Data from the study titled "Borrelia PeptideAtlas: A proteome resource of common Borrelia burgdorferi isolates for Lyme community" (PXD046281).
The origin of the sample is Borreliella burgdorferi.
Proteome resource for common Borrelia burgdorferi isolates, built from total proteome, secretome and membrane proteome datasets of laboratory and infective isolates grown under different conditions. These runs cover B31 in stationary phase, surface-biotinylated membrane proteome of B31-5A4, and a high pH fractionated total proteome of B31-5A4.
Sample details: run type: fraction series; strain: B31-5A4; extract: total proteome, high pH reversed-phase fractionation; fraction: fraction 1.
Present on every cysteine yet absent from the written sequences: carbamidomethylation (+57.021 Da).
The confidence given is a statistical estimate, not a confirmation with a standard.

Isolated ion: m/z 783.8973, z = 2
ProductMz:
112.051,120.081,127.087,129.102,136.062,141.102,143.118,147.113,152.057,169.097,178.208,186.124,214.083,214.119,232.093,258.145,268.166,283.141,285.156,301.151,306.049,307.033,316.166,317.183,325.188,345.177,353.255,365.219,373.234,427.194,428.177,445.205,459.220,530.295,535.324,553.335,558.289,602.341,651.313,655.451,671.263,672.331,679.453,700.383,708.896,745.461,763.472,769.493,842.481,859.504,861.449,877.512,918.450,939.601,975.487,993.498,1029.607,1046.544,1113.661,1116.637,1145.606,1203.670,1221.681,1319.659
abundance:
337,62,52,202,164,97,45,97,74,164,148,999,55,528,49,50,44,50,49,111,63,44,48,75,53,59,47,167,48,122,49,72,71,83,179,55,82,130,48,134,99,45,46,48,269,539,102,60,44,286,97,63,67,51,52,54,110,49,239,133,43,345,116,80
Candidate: no reliable match